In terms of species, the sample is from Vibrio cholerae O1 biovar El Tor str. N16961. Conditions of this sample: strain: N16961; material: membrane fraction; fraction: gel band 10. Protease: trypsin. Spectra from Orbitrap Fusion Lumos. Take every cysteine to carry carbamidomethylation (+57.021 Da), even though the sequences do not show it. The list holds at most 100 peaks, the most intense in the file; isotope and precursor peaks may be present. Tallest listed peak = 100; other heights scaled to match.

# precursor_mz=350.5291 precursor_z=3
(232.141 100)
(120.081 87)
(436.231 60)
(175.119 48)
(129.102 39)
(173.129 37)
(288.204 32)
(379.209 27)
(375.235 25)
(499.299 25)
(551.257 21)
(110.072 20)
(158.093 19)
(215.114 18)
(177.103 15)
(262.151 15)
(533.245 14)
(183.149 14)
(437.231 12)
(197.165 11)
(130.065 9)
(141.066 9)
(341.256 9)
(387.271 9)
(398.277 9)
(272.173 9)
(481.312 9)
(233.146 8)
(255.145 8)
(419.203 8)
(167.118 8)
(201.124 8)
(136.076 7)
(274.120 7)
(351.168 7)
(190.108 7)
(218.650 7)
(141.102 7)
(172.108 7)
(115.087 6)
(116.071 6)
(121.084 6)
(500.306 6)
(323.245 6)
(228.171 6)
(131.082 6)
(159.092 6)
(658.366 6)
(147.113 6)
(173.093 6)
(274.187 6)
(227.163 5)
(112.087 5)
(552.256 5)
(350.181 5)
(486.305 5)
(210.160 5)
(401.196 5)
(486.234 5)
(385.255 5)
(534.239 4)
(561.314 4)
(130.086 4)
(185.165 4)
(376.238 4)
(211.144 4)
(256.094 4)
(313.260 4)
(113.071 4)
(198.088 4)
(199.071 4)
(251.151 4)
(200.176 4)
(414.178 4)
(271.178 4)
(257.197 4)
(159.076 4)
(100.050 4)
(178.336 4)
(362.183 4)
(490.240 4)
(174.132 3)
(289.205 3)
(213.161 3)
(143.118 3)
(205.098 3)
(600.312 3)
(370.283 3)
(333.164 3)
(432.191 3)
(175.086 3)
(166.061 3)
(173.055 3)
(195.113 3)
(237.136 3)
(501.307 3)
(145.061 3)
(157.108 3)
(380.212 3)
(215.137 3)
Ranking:
- KVLGTDGFGR (high)
Theoretical neutral mass: 1048.5665 Da
Bond coverage: 8 of 9
Species: Vibrio cholerae
Neutral mass: 1048.565 Da
Termini: one end was not made by the enzyme
Ions assigned:
112.087	imm. R-NH3
120.081	imm. F
121.084	imm. F isotope
131.082	int GT-CO
141.066	int GT-H2O
145.061	int DG-CO
157.108	y(1)-H2O
158.093	y(1)-NH3
159.076	int GT
173.055	int DG
175.119	y(1)
177.103	int GF-CO
185.165	int VL-CO
190.108	y(3)^2+
200.176	a(2)
205.098	int GF
210.160	b(2)-H2O
211.144	b(2)-NH3
213.161	int VL
215.114	y(2)-NH3
228.171	b(2)
232.141	y(2)
233.146	y(2) isotope
313.260	a(3)
323.245	b(3)-H2O
341.256	b(3)
362.183	y(3)-NH3
370.283	a(4)
379.209	y(3)
380.212	y(3) isotope
398.277	b(4)
419.203	y(4)-NH3
436.231	y(4)
437.231	y(4) isotope
481.312	b(5)-H2O
533.245	y(5)-H2O
551.257	y(5)
552.256	y(5) isotope